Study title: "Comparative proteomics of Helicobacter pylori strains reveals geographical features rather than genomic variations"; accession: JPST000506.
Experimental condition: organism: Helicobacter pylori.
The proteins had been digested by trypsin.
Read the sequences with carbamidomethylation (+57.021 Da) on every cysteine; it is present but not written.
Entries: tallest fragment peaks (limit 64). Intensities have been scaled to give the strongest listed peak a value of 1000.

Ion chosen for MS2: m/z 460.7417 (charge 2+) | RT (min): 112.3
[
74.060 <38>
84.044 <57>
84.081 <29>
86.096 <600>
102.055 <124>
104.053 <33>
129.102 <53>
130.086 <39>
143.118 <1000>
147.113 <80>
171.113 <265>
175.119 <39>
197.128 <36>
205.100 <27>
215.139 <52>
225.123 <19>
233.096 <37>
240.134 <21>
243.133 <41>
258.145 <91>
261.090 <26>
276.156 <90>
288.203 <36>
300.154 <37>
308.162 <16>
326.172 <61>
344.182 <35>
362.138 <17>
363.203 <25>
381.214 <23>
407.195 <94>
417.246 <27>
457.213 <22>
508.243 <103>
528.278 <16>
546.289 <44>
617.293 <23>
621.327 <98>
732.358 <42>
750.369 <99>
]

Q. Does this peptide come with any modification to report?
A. None.

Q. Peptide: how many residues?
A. It contains 8 residues.

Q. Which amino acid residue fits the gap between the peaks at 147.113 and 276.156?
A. For a gap of 129.043, the match is glutamate (E), with residue mass 129.043.

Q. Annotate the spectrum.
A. 147.113 y1; 276.156 y2; 407.195 y3; 508.243 y4; 621.327 y5; 750.369 y6; 171.113 b2; 300.154 b3; 129.102 y1-H2O; 130.086 y1-NH3; 258.145 y2-H2O; 732.358 y6-H2O; 143.118 a2; 197.128 LT-H2O internal; 205.100 TM-CO internal; 215.139 LT internal; 225.123 LE-H2O internal; 233.096 TM internal; 243.133 LE internal; 261.090 ME internal; 326.172 ELT-H2O internal; 344.182 ELT internal; 362.138 TME internal; 74.060 imm T; 84.044 imm E-H2O; 84.081 imm K-NH3; 86.096 imm L/I; 102.055 imm E; 104.053 imm M

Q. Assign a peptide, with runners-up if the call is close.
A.
- GLELTMEK: 0.99

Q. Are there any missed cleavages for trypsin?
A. No missed cleavages.

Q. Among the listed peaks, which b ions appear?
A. b2 and b3.